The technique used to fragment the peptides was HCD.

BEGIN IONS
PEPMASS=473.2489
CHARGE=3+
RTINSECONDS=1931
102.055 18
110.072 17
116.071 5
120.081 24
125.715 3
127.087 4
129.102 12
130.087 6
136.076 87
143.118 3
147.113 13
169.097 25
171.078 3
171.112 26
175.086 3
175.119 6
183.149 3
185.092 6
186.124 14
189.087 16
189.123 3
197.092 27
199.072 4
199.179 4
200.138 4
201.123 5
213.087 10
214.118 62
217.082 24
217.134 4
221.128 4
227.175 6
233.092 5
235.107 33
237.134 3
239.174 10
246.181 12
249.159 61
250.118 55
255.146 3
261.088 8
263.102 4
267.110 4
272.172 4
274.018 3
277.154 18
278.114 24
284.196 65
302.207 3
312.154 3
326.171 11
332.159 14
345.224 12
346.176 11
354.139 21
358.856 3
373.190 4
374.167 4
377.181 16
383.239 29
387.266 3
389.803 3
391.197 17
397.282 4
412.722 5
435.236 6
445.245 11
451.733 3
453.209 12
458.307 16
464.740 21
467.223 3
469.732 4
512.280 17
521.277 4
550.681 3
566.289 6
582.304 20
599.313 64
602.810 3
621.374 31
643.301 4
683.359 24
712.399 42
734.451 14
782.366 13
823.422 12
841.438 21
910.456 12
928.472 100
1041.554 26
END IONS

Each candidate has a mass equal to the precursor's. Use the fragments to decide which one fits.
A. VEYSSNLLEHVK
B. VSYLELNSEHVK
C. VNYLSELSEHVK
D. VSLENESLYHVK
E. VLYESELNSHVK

Option C: VNYLSELSEHVK. b and y ions matched to peaks: 4 for A, 5 for B, 14 for C, 3 for D and 3 for E.

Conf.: very high, 99%
Peaks accounted for: y1 at 147.113, y2 at 246.181, y3 at 383.239, y4 at 512.280, y5 at 599.313, y6 at 712.399, y7 at 841.438, y8 at 928.472, y8^2 at 464.740, y9 at 1041.554, y9^2 at 521.277, y10^2 at 602.810, b2 at 214.118, b3 at 377.181, y1-H2O at 129.102, y1-NH3 at 130.087, y7-H2O at 823.422, y8-H2O at 910.456, b2-NH3 at 197.092, a2 at 186.124, internal-SE-CO at 189.087, internal-SE-H2O at 199.072, internal-LS at 201.123, internal-SE at 217.082, internal-HV at 237.134, internal-YL-CO at 249.159, internal-NY-CO at 250.118, internal-EH at 267.110, internal-YL at 277.154, internal-NY at 278.114, internal-SEH at 354.139, internal-NYL at 391.197, internal-SEHV at 453.209, internal-LSEH at 467.223, Imm-E at 102.055, Imm-H at 110.072, Imm-Y at 136.076